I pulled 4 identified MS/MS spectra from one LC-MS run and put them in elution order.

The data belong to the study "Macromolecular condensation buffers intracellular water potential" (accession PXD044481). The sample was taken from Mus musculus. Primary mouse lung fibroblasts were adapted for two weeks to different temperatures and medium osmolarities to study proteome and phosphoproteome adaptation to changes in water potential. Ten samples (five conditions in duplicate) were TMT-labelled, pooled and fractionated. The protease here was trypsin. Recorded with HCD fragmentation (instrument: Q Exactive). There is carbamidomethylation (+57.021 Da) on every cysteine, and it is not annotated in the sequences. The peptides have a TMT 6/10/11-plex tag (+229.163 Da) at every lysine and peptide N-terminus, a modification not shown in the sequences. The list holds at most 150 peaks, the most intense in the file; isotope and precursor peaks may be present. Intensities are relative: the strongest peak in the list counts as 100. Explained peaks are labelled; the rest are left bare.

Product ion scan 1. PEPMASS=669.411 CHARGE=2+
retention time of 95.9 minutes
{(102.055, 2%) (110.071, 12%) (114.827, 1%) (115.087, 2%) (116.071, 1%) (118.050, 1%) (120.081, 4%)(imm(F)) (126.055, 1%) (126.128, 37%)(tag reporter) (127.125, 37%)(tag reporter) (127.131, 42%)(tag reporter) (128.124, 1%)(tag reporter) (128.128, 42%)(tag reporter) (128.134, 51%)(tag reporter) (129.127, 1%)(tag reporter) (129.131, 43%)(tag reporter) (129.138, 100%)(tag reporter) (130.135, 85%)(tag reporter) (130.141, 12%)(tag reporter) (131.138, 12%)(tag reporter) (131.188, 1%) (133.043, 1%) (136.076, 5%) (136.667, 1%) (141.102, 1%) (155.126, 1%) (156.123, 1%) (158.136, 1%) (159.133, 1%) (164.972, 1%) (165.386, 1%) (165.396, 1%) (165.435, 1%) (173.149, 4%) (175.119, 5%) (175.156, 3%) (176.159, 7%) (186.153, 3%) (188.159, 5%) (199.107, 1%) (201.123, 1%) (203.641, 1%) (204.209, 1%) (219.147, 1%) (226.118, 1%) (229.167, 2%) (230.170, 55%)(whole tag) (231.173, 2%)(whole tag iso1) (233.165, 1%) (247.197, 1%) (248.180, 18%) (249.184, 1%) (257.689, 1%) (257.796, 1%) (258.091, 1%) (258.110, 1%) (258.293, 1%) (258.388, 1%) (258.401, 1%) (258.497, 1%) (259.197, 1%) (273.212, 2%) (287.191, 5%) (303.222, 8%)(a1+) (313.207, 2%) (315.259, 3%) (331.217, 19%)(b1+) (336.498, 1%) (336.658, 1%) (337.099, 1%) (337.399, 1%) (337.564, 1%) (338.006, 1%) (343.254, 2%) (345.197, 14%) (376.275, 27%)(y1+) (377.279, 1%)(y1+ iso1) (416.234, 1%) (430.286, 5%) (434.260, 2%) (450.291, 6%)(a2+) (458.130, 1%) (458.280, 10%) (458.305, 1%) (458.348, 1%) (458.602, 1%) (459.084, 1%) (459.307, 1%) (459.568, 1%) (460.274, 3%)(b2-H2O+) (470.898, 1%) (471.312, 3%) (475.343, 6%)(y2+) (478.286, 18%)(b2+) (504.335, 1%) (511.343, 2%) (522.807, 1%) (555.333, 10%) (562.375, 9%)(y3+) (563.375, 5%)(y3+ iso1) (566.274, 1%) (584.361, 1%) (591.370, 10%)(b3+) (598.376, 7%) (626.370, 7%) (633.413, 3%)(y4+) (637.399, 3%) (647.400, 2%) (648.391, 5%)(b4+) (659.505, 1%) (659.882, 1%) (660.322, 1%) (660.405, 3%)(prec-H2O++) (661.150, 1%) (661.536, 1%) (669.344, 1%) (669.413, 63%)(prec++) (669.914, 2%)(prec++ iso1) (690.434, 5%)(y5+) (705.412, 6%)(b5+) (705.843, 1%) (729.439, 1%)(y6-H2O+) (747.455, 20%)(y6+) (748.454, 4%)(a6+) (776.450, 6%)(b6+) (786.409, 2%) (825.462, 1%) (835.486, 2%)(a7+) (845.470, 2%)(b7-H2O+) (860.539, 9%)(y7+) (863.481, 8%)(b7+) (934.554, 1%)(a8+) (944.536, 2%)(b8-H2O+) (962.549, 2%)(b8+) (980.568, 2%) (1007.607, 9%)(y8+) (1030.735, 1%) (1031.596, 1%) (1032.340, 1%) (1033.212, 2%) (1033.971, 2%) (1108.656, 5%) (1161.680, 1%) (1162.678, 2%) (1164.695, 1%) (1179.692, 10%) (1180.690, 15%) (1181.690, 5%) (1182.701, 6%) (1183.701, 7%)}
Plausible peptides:
- TFLGGASVK [secure]
Matched intensity: 74%; Protein: Mesothelin (Msln, Q61468); Species: Mus musculus; Residues the ladder does not order: none

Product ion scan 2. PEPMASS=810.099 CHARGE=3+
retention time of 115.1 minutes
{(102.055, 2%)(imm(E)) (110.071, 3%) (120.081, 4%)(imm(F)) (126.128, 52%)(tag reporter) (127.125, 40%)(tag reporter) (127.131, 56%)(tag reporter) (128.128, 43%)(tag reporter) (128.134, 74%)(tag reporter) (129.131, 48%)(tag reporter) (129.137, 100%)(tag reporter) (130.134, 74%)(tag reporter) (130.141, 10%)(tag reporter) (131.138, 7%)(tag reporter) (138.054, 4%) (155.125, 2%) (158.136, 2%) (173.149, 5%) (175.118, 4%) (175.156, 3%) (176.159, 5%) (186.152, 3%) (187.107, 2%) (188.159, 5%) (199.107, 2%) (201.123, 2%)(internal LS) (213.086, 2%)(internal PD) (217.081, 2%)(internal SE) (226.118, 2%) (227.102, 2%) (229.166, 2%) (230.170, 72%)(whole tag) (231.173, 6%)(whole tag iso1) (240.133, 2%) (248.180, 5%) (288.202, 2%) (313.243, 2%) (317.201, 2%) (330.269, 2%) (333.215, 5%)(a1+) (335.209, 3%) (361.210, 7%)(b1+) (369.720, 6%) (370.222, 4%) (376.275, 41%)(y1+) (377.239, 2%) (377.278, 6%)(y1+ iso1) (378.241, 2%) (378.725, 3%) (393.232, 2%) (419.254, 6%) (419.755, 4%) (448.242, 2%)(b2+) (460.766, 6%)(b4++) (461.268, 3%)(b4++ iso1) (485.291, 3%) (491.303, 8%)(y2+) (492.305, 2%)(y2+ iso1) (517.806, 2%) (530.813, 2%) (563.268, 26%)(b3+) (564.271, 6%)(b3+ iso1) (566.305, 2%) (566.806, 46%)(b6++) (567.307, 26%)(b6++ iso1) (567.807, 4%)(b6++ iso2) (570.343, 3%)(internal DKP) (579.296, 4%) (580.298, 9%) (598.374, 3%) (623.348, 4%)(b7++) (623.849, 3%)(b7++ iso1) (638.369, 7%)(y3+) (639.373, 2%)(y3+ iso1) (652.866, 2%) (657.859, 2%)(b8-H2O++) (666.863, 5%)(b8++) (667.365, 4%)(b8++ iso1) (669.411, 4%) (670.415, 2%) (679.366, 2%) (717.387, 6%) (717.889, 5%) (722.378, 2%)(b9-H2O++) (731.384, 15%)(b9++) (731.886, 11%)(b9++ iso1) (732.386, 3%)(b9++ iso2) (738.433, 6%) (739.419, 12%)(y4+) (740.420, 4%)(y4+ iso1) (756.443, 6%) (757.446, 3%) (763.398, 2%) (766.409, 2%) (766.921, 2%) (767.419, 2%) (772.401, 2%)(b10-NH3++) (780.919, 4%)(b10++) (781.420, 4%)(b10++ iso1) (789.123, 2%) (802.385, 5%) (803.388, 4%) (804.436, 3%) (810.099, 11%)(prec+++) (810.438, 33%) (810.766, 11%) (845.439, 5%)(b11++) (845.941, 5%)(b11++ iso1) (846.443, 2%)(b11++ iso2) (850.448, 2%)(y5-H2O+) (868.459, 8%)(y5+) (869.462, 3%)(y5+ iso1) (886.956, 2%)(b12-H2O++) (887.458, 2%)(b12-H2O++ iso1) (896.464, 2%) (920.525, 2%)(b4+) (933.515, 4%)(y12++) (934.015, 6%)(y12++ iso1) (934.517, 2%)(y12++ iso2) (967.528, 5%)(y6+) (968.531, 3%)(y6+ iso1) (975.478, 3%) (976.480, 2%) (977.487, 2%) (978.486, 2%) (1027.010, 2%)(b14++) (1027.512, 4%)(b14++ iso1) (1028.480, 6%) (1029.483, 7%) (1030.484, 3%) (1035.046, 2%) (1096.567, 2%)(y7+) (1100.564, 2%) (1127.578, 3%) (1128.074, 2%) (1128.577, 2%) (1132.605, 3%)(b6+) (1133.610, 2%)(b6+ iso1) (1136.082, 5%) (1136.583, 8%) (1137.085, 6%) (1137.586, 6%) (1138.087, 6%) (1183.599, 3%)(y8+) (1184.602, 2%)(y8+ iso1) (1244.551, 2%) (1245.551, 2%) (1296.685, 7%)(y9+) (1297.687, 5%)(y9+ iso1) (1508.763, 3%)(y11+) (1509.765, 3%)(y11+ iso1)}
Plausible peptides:
- MSDKPDLSEVETFDK [secure]
Matched intensity: 77%; Residues the ladder does not order: P5-D6

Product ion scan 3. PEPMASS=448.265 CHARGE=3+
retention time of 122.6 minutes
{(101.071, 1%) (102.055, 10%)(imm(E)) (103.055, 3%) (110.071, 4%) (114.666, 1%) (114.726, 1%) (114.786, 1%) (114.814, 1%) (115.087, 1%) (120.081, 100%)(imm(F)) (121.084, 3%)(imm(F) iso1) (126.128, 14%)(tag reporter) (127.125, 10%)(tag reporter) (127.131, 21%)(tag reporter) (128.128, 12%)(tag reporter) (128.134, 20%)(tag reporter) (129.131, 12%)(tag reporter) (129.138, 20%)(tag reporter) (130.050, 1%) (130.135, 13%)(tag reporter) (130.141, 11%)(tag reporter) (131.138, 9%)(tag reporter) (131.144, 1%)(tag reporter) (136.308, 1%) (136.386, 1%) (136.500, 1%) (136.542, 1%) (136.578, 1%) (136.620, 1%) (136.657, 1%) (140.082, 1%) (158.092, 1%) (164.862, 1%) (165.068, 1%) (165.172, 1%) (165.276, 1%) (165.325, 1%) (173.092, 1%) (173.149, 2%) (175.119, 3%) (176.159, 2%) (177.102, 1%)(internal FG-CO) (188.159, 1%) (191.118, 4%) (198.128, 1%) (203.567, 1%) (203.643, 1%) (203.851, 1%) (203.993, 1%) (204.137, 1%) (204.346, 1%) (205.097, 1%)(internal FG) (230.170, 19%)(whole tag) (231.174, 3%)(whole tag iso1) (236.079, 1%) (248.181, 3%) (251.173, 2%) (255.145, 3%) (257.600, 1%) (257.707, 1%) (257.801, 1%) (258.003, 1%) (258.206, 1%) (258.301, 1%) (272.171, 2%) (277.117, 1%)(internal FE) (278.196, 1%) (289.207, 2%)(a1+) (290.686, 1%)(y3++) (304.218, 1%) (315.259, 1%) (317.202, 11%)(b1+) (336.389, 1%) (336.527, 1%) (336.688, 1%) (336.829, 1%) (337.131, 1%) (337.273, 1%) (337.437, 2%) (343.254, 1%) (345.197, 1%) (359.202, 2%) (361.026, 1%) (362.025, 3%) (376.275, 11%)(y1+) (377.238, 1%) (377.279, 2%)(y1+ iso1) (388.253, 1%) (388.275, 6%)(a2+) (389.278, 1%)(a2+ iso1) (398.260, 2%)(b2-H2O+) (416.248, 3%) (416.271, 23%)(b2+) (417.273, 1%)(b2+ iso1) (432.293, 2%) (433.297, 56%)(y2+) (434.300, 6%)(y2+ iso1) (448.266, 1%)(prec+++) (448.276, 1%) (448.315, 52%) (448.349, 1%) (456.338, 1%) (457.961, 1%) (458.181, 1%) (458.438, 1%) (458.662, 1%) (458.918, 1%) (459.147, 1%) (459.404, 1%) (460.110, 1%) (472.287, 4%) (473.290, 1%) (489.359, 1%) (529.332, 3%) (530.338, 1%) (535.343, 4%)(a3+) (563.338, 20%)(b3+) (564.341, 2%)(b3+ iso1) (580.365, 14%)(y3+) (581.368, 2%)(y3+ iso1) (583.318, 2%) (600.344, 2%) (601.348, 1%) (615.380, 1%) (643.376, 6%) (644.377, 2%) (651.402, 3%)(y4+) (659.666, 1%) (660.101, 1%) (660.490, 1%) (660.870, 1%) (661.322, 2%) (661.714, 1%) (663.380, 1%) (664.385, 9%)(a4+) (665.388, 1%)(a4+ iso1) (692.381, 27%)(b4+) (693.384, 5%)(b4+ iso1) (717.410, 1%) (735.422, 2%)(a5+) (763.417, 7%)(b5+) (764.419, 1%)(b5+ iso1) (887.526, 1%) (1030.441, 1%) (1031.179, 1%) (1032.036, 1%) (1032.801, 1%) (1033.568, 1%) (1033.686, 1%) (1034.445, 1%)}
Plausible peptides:
- SVFEAFGK [secure]
Matched intensity: 73%; Protein: Poly(U)-binding-splicing factor PUF60 (Puf60, Q3UEB3); Species: Mus musculus; Residues the ladder does not order: none

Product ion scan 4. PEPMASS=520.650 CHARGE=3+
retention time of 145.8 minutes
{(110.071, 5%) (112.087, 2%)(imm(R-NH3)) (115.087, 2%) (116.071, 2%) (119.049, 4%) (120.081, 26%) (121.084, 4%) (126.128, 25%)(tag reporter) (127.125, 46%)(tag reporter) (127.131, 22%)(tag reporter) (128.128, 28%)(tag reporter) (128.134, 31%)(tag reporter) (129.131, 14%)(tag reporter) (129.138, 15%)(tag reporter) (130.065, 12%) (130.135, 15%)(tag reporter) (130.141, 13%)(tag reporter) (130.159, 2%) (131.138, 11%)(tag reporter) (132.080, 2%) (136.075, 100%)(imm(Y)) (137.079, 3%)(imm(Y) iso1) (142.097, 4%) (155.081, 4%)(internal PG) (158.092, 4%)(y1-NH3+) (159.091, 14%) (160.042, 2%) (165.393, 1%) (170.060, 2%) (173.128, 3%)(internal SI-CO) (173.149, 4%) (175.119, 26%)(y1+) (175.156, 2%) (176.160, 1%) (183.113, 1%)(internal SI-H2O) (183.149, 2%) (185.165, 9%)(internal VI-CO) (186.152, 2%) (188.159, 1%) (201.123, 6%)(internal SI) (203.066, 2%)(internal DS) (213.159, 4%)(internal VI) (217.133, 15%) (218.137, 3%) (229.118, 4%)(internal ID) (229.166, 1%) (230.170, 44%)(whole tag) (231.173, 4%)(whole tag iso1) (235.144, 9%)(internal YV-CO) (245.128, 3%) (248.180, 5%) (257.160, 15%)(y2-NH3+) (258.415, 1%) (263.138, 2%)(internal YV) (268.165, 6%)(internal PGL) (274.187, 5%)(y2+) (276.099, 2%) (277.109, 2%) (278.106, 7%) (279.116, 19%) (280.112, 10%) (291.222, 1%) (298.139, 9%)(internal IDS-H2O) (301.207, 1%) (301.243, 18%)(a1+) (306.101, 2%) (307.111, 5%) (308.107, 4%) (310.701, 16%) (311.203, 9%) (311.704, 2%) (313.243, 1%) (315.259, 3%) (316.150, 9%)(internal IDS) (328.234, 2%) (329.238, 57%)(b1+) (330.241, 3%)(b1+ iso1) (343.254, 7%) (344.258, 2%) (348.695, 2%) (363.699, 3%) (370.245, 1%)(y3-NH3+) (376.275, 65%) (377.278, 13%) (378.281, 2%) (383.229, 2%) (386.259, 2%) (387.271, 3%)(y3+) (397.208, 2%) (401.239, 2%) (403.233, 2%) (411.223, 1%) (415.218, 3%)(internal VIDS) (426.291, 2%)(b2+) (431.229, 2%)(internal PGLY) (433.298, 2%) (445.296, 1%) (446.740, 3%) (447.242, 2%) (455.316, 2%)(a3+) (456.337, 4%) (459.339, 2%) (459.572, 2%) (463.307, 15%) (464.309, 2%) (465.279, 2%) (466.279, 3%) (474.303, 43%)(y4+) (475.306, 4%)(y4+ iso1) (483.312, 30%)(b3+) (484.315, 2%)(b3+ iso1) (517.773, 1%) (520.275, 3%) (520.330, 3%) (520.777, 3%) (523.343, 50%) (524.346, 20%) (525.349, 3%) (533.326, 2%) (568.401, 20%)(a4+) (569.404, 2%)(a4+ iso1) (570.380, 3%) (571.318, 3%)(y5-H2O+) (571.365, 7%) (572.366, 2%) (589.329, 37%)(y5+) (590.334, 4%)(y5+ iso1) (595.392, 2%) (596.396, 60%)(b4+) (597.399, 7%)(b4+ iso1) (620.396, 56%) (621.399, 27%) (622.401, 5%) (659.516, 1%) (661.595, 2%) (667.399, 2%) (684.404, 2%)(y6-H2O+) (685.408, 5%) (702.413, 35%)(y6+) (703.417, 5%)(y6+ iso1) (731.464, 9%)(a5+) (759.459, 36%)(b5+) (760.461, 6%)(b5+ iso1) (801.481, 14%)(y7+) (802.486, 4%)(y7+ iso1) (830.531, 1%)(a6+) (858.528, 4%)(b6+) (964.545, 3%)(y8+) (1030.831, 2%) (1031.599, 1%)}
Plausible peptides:
- VPGLYVIDSIVR [secure]
Matched intensity: 62%; Residues the ladder does not order: none